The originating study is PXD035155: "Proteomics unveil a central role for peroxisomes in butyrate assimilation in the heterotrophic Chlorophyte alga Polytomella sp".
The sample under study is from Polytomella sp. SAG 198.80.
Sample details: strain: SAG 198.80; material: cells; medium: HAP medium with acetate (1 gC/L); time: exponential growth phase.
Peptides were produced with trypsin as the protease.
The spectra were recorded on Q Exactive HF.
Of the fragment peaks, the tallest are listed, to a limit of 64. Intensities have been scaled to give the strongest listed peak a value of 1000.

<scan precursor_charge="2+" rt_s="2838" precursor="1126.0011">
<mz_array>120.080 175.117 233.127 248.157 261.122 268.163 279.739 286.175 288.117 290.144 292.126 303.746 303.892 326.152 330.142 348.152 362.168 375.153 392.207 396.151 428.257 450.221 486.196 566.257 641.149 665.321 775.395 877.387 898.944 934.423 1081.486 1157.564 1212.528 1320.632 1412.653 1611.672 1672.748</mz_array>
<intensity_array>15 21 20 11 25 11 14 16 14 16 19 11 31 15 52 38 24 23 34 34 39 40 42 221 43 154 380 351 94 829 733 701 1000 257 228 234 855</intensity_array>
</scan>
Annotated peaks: y2+ +TK 248.16; y4+ +GS 392.21; y5+ +C(pam) 566.26; y6+ +V 665.32; y8+ +PD 877.39; y9+ +G 934.42; y10+ +F 1081.49; y11+ +M 1212.53; y13+ +SI 1412.65; y15+ +PY 1672.75; b3+ +GFS 292.13; int PY-CO 233.13; int PY 261.12; int GET 288.12; int PYS-H2O 330.14; int PYS 348.15; int TPY 362.17; int PDVC(pam) 486.20; Imm-F 120.08
Peptide candidates:
- GFSGETPYSIMFGPDVC(pam)GSTK (90%)
Elemental formula: C99H147N23O33S2
Calculated mass: 2249.9973 Da
Precursor mass error: -4.3 ppm
From protein: Calreticulin (PPAR00522_LOCUS11289, A0A7S0YGD2)
Location: 121-141
Residues whose order the peaks leave open: G1-S3, G4-T6, P7-Y8, S9-I10, P14-D15, G18-S19, T20-K21